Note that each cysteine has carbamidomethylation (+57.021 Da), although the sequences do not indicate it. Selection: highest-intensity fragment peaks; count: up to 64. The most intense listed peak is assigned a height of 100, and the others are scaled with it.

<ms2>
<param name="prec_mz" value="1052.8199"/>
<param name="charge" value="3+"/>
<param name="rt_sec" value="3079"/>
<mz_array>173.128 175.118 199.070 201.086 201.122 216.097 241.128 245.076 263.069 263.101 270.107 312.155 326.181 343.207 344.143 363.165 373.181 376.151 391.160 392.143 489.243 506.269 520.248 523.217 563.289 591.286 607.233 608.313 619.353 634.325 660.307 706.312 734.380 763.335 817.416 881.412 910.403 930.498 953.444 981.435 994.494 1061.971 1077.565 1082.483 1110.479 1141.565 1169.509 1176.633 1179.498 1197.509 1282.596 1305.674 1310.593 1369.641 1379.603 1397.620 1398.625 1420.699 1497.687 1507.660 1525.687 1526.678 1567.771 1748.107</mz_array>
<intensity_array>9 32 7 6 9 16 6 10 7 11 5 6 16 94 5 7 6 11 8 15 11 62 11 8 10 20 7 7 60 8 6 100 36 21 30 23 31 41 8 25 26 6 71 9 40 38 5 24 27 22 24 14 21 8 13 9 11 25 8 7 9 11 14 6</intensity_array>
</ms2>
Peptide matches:
- TRDFADGFAESLSQFDEVFLM(ox)DIYPAR (confidence 0.99)
PTMs: oxidation on M21
Formula: C142H206N34O46S
Precursor mass error: -5.3 ppm
Bonds covered: 20 of 26
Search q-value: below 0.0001
Protein match: UDP-N-acetylmuramate--L-alanine ligase (murC, A5FIY4)
Taxon: Flavobacterium johnsoniae
Stretches of unproven order: T1-D3, F15-V18, P25-A26
Peaks accounted for:
173.13 → SL-CO internal
175.12 → y1
201.09 → AE internal
201.12 → SL internal
216.10 → SQ internal
241.13 → b2-NH3
245.08 → DE internal
263.07 → M(ox)D internal
263.10 → DF internal
326.18 → y3-NH3
343.21 → y3
344.14 → DEV internal
363.17 → SQF internal
373.18 → b3
376.15 → LM(ox)D internal
391.16 → QFD internal
392.14 → FDE internal
489.24 → y4-NH3
506.27 → y4
520.25 → b4
523.22 → FLM(ox)D internal
563.29 → a5
591.29 → b5
619.35 → y5
706.31 → b6
734.38 → y6
763.34 → b7
817.42 → y7-CH4SO
881.41 → y7
910.40 → b8
930.50 → y8-CH4SO
953.44 → a9
981.44 → b9
994.49 → y8
1077.57 → y9-CH4SO
1082.48 → a10
1110.48 → b10
1141.57 → y9
1169.51 → a11
1176.63 → y10-CH4SO
1179.50 → b11-H2O
1197.51 → b11
1282.60 → a12
1305.67 → y11-CH4SO
1310.59 → b12
1379.60 → b13-H2O
1397.62 → b13
1398.63 → b24-H2O²⁺
1420.70 → y12-CH4SO
1497.69 → a14
1507.66 → b14-H2O
1525.69 → b14
1526.68 → b14 isotope
1567.77 → y13-CH4SO

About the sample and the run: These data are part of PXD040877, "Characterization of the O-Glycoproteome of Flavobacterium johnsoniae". The sample was sourced from Flavobacterium johnsoniae UW101. Conditions of this sample: strain: UW101; material: soluble fraction; extract: SDS-PAGE gel bands, trypsin digest. The digesting enzyme was trypsin. The data come from Orbitrap Fusion Lumos.